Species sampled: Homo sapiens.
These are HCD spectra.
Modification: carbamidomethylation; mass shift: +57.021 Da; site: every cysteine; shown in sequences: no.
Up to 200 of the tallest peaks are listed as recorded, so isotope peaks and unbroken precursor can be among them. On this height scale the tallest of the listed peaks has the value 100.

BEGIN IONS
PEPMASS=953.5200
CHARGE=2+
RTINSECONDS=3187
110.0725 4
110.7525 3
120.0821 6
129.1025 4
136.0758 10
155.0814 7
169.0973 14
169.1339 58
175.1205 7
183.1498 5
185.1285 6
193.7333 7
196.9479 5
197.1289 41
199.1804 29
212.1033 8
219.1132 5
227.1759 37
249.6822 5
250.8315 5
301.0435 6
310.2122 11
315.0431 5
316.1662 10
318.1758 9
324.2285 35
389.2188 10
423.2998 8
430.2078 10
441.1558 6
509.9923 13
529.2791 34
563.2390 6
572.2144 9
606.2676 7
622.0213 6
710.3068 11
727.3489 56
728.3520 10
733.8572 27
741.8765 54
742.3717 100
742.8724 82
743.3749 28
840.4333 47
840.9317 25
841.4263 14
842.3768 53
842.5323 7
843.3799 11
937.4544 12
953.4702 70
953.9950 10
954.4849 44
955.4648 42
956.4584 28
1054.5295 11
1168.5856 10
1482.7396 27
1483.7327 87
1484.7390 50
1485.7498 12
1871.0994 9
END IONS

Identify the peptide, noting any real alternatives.
ILPVPAFNVIN(+0.98)GGSHAGNK
Confidence: very strong, 99%

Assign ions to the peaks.
imm(H): 110.0725
imm(F): 120.0821
y(1)-H2O: 129.1025
internal-PA: 169.0973
internal-PV-CO: 169.1339
internal-PV: 197.1289
a(2): 199.1804
internal-AF: 219.1132
b(2): 227.1759
internal-LPV: 310.2122
internal-PAF: 316.1662
y(3): 318.1758
b(3): 324.2285
y(4): 389.2188
b(4): 423.2998
internal-PAFN: 430.2078
internal-PAFNV: 529.2791
y(8): 727.3489
y(8) isotope: 728.3520
y(15)-NH3++: 733.8572
y(15)++: 742.3717
y(15)++ isotope: 742.8724
y(15)++ 2nd isotope: 743.3749
y(17)++: 840.4333
y(17)++ isotope: 840.9317
y(17)++ 2nd isotope: 841.4263
y(9): 842.3768
y(9) isotope: 843.3799
y(10)-H2O: 937.4544
y(10): 955.4648
y(11): 1054.5295
y(12): 1168.5856
y(15): 1483.7327
y(15) isotope: 1484.7390
y(15) 2nd isotope: 1485.7498

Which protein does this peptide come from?
Gamma-enolase (ENO2, P09104), residues 144 to 162; the same sequence is also encoded elsewhere (other genes: 2).